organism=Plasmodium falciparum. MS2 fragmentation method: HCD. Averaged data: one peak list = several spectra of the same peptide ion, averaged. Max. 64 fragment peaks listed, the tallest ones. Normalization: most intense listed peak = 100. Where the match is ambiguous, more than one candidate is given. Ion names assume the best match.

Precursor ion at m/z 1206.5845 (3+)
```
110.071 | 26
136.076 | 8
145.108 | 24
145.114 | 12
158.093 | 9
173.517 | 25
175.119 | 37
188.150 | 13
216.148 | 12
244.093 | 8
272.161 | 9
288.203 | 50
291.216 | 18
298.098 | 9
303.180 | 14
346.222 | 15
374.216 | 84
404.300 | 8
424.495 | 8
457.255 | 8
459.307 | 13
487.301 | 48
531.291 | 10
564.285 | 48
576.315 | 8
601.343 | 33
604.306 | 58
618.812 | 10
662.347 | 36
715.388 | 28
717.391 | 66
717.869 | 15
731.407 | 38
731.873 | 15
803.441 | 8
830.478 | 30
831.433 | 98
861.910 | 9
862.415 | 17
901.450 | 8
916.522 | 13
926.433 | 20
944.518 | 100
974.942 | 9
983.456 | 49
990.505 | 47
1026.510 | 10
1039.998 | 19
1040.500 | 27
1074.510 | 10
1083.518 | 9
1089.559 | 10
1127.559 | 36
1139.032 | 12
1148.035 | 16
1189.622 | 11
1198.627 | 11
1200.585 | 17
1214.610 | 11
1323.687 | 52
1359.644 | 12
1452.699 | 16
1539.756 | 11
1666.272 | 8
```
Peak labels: Imm-H at 110.071; tag ion at 145.108; y1-NH3 at 158.093; y1 at 175.119; a1 at 188.150; b1 at 216.148; internal EN at 244.093; internal SAL at 272.161; y2 at 288.203; internal HC(cam) at 298.098; b2 at 303.180; a3 at 346.222; b3 at 374.216; a4 at 459.307; b4 at 487.301; y4 at 531.291; y9++ at 564.285; b5 at 601.343; y11++ at 662.347; b6 at 715.388; y12-H2O++ at 717.869; y6 at 731.407; b10++ at 731.873; y7 at 830.478; b12++ at 861.910; b12++ isotope at 862.415; b13++ at 926.433; b14-NH3++ at 974.942; b14++ at 983.456; y8 at 990.505; b15++ at 1039.998; b15++ isotope at 1040.500; b16-H2O++ at 1074.510; b16++ at 1083.518; y9 at 1127.559; b17-H2O++ at 1139.032; b17++ at 1148.035; precursor-H2O+++ at 1200.585; y19++ at 1214.610; y11 at 1323.687; y13 at 1539.756
Best hit: (itraq4)-ASALNNWC(cam)EK(itraq4)MEENLSEPVHC(cam)VSLNEIR (prob. 0.99)
Theoretical neutral mass: 3616.7316 Da | Backbone bonds with an ion: 21 of 27